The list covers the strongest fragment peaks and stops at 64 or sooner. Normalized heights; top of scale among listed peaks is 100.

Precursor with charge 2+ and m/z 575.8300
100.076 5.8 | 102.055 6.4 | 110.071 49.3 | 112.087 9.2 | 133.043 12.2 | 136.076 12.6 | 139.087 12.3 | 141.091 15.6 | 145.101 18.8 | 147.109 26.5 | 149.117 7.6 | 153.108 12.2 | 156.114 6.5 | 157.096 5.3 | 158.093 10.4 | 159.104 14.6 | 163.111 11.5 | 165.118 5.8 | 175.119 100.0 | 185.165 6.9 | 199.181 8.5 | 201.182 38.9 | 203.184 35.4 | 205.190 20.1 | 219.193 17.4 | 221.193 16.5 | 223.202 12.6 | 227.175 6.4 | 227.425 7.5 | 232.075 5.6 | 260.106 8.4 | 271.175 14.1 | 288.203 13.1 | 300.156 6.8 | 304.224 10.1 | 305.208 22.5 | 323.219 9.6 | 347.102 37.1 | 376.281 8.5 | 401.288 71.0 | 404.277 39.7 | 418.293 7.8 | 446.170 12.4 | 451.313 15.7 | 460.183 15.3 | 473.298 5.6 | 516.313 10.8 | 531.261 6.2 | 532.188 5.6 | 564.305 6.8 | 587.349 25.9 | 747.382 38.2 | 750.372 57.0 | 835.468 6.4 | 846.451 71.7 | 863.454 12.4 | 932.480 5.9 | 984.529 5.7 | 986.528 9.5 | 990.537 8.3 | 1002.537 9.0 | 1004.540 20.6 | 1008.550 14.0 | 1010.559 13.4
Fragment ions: 175.119 y1 +R, 288.203 y2 +I, 401.288 y3 +L, 516.313 y4 +D, 587.349 y5 +A, 747.382 y6 +C(+57.02), 404.277 b1 +(+304.21)-V, 564.305 b2 +C(+57.02), 750.372 b4 +AD, 863.454 b5 +L, 158.093 y1-NH3, 271.175 y2-NH3, 376.281 a1, 835.468 a5, 300.156 internal ADL, 347.102 internal C(+57.02)AD, 460.183 internal C(+57.02)ADL, 112.087 Imm-R-NH3, 133.043 Imm-C(cam)
Matches:
1) (+304.21)-VC(+57.02)ADLIR [0.99]
Modified residues: an iTRAQ 8-plex tag on the N-terminus and carbamidomethylation on C2
Elemental formula: C42[13C]7H87N14[15N]O14S
Calculated mass: 1149.6483 Da
Error: -2.5 ppm
Share of listed intensity explained: 43%
Backbone bonds with an ion: 6 of 6
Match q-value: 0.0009
Precursor neutral mass: 1149.645 Da
Residues the ladder does not order: none

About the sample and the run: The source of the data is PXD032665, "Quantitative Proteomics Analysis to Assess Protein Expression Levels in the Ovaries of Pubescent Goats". organism=Capra hircus. Recorded for this sample: strain: Anhui white goat; material: ovary; itraq mix: prepubertal and pubertal ovaries. For digestion, trypsin was used. MS used: Q Exactive HF.